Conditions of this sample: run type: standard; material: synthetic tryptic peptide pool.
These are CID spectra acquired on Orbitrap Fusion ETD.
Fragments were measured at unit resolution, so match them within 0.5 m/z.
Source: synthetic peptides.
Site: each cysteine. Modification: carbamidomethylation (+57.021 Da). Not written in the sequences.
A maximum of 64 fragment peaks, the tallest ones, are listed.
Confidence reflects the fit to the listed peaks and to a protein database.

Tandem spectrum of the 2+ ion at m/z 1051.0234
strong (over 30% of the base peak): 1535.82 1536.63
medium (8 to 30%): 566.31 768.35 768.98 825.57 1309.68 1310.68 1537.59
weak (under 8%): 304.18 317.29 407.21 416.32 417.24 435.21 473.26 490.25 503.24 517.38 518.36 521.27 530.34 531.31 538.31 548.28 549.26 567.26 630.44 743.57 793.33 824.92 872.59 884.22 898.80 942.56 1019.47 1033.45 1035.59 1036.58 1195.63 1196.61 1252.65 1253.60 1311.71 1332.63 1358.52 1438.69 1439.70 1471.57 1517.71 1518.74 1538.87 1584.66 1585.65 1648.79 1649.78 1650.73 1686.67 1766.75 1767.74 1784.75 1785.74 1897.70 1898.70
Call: MSSFLPEGGCYELLTVIGK
Estimated confidence: 0.99
PTMs: only the fixed ones | Theoretical neutral mass: 2100.0272 Da | Bond coverage: 12 of 18 | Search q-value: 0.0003 | Stretches of unproven order: M1-F4, C10-Y11, I17-K19
Fragment ions: 1536.63 = y14+ isotope | 1535.82 = y14+ | 768.35 = y14++ | 1309.68 = y12+ | 566.31 = b5+ | 1310.68 = y12+ isotope | 548.28 = b5-H2O+ | 435.21 = b4-H2O+ | 1252.65 = y11+ | 824.92 = y15++ | 538.31 = a5+ | 1253.60 = y11+ isotope | 517.38 = y5+ | 567.26 = b5+ isotope | 1648.79 = y15+ | 1438.69 = y13+ | 1439.70 = y13+ isotope | 1584.66 = b14+ | 743.57 = y7+ | 1195.63 = y10+ | 416.32 = y4+ | 630.44 = y6+ | 317.29 = y3+ | 872.59 = y8+ | 1196.61 = y10+ isotope | 518.36 = y5+ isotope | 1358.52 = b12+